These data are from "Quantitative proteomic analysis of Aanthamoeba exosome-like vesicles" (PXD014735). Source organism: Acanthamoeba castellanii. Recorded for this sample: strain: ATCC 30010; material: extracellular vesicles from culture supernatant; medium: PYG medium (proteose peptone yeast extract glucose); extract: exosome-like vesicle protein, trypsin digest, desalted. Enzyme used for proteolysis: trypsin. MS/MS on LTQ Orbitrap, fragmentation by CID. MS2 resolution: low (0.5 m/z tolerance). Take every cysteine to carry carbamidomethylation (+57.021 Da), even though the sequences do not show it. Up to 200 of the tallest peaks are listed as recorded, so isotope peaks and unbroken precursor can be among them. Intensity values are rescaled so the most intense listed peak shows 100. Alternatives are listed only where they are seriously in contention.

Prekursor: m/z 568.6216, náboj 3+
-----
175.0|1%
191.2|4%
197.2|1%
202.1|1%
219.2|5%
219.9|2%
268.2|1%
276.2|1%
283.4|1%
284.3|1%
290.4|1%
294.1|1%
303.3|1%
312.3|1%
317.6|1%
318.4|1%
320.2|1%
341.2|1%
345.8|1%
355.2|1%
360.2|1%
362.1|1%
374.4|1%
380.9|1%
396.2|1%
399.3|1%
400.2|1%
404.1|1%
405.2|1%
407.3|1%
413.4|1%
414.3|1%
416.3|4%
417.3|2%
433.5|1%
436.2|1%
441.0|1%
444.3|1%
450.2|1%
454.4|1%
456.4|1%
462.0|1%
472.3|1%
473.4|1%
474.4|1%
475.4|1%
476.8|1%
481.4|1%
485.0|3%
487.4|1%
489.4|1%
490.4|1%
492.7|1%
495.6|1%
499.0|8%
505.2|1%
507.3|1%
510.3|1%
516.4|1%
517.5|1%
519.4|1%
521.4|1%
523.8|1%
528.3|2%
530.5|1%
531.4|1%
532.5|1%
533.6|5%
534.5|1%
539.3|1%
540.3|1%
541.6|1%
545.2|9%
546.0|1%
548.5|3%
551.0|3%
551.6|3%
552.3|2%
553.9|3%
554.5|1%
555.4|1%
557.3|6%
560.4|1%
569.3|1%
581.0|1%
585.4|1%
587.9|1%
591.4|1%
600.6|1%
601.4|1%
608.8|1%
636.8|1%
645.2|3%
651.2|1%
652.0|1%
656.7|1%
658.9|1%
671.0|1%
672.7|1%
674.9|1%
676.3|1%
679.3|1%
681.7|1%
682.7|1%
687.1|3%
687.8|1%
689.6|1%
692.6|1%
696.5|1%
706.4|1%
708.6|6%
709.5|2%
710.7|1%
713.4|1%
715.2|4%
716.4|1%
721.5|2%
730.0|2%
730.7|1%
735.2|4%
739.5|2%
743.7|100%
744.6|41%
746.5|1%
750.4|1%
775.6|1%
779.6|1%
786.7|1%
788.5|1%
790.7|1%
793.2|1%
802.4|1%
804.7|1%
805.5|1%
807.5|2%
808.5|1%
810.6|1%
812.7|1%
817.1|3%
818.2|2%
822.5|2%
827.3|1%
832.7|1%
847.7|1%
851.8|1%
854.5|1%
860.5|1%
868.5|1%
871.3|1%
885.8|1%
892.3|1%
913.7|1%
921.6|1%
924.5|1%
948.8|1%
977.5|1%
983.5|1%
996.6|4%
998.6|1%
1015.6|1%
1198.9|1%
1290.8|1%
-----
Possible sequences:
- AFGGAEHLNVYELQR (99%)
PTMs: none
Explained intensity: 47%
Protein match: Uncharacterized protein (ACA1_203710, L8GTS0)
Location: 65-79
Observed mass: 1702.843 Da
Peak labels: 191.2 = a2 | 219.2 = b2 | 416.3 = y3 | 499.0 = b10++ | 528.3 = y4-NH3 | 545.2 = y4 or y14+++ | 645.2 = b12++ | 708.6 = y5 | 709.5 = y5 13C | 715.2 = y12++ | 743.7 = y13++ | 807.5 = y6 | 808.5 = y6 13C | 817.1 = y14++ | 996.6 = b10